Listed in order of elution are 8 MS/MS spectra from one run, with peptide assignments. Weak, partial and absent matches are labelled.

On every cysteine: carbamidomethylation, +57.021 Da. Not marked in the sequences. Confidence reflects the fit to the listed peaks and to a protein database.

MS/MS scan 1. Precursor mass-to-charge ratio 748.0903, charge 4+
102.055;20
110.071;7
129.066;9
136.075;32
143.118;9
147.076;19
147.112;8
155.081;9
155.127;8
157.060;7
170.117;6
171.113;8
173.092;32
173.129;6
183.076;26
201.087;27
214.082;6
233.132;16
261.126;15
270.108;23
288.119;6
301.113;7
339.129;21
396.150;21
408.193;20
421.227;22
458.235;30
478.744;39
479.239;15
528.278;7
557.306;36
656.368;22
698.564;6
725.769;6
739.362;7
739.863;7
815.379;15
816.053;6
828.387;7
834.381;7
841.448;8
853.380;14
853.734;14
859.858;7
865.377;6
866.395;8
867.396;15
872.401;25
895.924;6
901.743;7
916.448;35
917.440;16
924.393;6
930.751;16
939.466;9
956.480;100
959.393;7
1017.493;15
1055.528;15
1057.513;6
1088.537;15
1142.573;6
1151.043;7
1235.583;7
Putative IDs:
1) EASSGGGGSSSNFHIN[+0.9840]VEESVDGQVVSSHK (prob. 0.50)
2) EASSGGGGSSSN[+0.9840]FHINVEESVDGQVVSSHK (prob. 0.45)
Identified fragments for the first candidate: y9+ = 956.480, y9++ = 478.744, y5+ = 557.306, a2+ = 173.092, y4+ = 458.235, b2+ = 201.087, b2-H2O+ = 183.076, y26+++ = 872.401, b3-H2O+ = 270.108, y8++ = 421.227, y6+ = 656.368, a1+ = 102.055, y23+++ = 815.379, y10+ = 1055.528, y25+++ = 853.380, y9-NH3+ = 939.466, y1+ = 147.112, y8+ = 841.448, b18++ = 859.858, imm(H) = 110.071, b20-NH3++ = 959.393, y10++ = 528.278, y24+++ = 834.381, int. DGQ = 301.113, b19++ = 924.393, b3+ = 288.119, y11+ = 1142.573

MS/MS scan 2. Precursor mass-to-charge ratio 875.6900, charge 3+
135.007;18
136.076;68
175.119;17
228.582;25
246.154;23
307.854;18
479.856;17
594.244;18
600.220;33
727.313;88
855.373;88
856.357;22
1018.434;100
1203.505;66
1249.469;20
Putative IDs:
1) YQCHDIDECSLGQYQCSSFAR at M+1 (prob. 0.85)
2) YQ[+0.9840]CHDIDECSLGQYQCSSFAR (prob. 0.05)
Modifications: only the fixed ones; Explained intensity: 72%
Identified fragments for the first candidate: y8+ = 1018.434, y6+ = 727.313, y7+ = 855.373, imm(Y) = 136.076, y10+ = 1203.505, y2+ = 246.154, y1+ = 175.119

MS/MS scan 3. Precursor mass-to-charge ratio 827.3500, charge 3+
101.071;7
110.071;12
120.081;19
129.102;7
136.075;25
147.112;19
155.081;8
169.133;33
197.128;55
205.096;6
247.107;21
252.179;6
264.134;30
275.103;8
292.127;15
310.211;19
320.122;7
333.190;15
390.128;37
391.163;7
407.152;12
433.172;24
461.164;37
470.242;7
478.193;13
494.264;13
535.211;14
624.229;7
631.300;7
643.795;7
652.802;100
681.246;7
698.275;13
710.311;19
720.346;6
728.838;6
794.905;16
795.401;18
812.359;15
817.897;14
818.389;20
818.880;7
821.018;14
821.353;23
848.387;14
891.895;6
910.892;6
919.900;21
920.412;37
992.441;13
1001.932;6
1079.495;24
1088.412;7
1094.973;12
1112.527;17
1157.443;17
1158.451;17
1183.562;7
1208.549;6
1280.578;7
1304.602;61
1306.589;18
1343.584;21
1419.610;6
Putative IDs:
1) QYDAYGSAGFDPGASGSQHSYWK at M+1 (prob. 0.90)
Modifications: none; Explained intensity: 59%
Identified fragments: y12++ = 652.802, y12+ = 1304.602, b3-NH3+ = 390.128, b4-NH3+ = 461.164, a2+ = 264.134, imm(Y) = 136.075, y9+ = 1079.495, precursor-NH3+++ = 821.353, y18++ = 919.900, imm(F) = 120.081, y1+ = 147.112, y13++ = 710.311, b11-NH3+ = 1158.451, b11-H2O+ = 1157.443, y15++ = 812.359, b2+ = 292.127, y2+ = 333.190, precursor-H2O+++ = 821.018, b6+ = 698.275, b4+ = 478.193, y8+ = 992.441, b3+ = 407.152, imm(H) = 110.071, b2-NH3+ = 275.103, int. PG = 155.081, y1-H2O+ = 129.102, int. GFD = 320.122, b6-NH3+ = 681.246, a1+ = 101.071, b5-NH3+ = 624.229, y12-H2O++ = 643.795, y18-H2O++ = 910.892, int. GF = 205.096, y13+ = 1419.610, y5+ = 720.346

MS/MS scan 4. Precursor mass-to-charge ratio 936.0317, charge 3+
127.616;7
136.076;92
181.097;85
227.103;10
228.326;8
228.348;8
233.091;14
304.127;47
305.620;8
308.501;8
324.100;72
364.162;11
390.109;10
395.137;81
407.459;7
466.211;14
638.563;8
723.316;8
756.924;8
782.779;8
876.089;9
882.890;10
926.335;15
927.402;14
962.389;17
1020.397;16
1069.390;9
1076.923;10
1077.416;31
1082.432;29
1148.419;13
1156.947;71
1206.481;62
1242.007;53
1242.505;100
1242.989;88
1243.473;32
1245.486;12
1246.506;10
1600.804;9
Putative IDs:
1) YCAVCNDYASGYHYGVWSCEGCK (prob. 0.90)
Modifications: only the fixed ones; Explained intensity: 63%
Identified fragments: y21++ 13C = 1242.505, imm(Y) = 136.076, b3+ = 395.137, b2+ = 324.100, y19++ = 1156.947, y20++ = 1206.481, y21++ = 1242.007, b11-H2O+ = 1243.473, b18++ = 1077.416, y9+ = 1082.432, y16++ = 962.389, y7+ = 926.335, b19-H2O++ = 1148.419, y10+ = 1245.486, y3+ = 364.162, int. CND = 390.109, y18++ = 1076.923

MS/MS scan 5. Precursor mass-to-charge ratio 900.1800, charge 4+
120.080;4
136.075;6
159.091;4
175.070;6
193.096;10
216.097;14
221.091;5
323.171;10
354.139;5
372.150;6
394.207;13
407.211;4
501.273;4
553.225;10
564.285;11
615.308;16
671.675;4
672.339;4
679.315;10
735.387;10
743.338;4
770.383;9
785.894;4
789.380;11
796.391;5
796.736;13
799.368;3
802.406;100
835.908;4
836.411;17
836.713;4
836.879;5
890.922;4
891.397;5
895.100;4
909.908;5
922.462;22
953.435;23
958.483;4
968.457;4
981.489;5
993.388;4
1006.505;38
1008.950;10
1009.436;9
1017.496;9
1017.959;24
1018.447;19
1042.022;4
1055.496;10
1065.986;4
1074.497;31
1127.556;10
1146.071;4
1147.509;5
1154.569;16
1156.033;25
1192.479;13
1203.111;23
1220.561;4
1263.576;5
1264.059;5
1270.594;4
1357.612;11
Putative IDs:
1) GYEWDAGDVGAAPPGAAPAPGIFSSQPGHTPHPAASR at M+1 (prob. 0.90)
Modifications: none; Explained intensity: 52%
Identified fragments: y25+++ = 802.406, y20++ = 1006.505, y25++ = 1203.111, y18++ = 922.462, y16-H2O++ = 836.411, y18+++ = 615.308, y24++ = 1154.569, int. SQ = 216.097, int. PPGAA = 394.207, b12+ = 1192.479, y11++ = 564.285, a2+ = 193.096, y11+ = 1127.556, y7+ = 735.387, int. APPG = 323.171, imm(Y) = 136.075, int. SS = 175.070, b2+ = 221.091, y21++ = 1042.022, y5+ = 501.273, b9+ = 993.388, imm(F) = 120.080, imm(W) = 159.091, y24-NH3++ = 1146.071

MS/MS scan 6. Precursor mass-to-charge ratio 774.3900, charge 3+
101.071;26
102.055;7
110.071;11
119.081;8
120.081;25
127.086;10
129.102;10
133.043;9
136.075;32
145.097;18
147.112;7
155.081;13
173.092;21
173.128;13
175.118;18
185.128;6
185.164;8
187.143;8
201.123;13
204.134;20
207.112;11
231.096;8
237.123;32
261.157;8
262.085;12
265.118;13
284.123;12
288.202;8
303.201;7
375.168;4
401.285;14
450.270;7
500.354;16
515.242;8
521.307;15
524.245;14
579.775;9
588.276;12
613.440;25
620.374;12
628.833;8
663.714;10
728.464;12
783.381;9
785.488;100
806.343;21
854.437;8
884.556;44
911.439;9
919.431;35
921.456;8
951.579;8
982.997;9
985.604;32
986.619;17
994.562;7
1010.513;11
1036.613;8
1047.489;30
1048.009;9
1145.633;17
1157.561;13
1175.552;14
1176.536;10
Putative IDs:
1) TYFAHDALQQCTVGDIVLLR at M+1 (prob. 0.75)
2) TYFAHDALQQ[+0.9840]CTVGDIVLLR (prob. 0.15)
Identified fragments for the first candidate: y7+ = 785.488, y8+ = 884.556, b8+ = 919.431, a2+ = 237.123, imm(Y) = 136.075, y9+ = 985.604, b9+ = 1047.489, imm(Q) = 101.071, y5+ = 613.440, imm(F) = 120.081, b7+ = 806.343, y1+ = 175.118, y10+ = 1145.633, y4+ = 500.354, b9++ = 524.245, b10+ = 1175.552, y3+ = 401.285, int. TV-CO = 173.128, int. TV = 201.123, b2+ = 265.118, y6+ = 728.464, int. CT = 262.085, b10++ = 588.276, imm(H) = 110.071, imm(C(cam)) = 133.043, y2+ = 288.202, b9-H2O++ = 515.242, y11-NH3++ = 628.833, int. AL = 185.128

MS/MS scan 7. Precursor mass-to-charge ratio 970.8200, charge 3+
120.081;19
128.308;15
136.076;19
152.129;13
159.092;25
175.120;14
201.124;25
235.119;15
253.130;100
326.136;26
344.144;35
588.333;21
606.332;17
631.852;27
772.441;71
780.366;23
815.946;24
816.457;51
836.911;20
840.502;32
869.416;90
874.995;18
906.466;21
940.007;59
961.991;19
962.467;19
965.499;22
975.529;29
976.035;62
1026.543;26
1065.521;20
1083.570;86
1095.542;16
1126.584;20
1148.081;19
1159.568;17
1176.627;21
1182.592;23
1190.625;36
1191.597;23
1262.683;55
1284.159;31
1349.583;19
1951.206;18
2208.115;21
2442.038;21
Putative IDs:
1) EVDWSQNTATFSPAISPTHPGEGLVLR at M+1 (prob. 0.65)
2) EVDWSQN[+0.9840]TATFSPAISPTHPGEGLVLR (prob. 0.25)
Identified fragments for the first candidate: y15++ = 772.441, y19++ 13C = 976.035, y18++ = 940.007, y12+ = 1262.683, y23++ = 1190.625, b3+ = 344.144, y8+ = 840.502, y19++ = 975.529, y12++ = 631.852, b3-H2O+ = 326.136, a2+ = 201.124, imm(W) = 159.092, y16++ = 815.946, y11++ = 588.333, imm(F) = 120.081, b12-NH3+ = 1349.583, y1+ = 175.120

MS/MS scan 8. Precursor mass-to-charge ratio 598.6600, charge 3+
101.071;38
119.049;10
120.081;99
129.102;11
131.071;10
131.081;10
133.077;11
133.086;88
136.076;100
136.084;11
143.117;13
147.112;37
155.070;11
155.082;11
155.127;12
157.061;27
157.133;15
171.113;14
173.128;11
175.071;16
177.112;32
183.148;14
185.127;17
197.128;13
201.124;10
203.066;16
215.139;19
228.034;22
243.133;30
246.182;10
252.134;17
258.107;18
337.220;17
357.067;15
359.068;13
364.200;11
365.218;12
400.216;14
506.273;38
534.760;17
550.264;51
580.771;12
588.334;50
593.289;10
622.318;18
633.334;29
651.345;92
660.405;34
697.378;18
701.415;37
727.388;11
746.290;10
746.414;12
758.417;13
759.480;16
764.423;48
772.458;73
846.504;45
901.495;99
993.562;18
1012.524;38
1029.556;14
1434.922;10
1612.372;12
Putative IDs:
1) QAVTPPGLQEAINDLVK at M+1 (prob. 0.90)
Modifications: none; Explained intensity: 42%
Identified fragments: y8+ = 901.495, b7+ = 651.345, y7+ = 772.458, y5+ = 588.334, b8+ = 764.423, y9-NH3+ = 1012.524, y9-H2O++ = 506.273, a1+ = 101.071, y6+ = 701.415, y1+ = 147.112, b7-H2O+ = 633.334, y13++ = 697.378, int. PPGLQE = 622.318, int. PPG = 252.134, y9+ = 1029.556, b4+ = 400.216, int. PPGL = 365.218, b8-H2O+ = 746.414, y1-H2O+ = 129.102, y2+ = 246.182

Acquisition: Organism of origin: Homo sapiens. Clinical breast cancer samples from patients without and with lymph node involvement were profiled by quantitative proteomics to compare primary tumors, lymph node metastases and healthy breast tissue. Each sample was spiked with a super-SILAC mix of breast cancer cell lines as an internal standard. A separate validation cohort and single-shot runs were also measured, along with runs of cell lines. Digestion enzyme: trypsin. For these spectra the fragmentation method was HCD.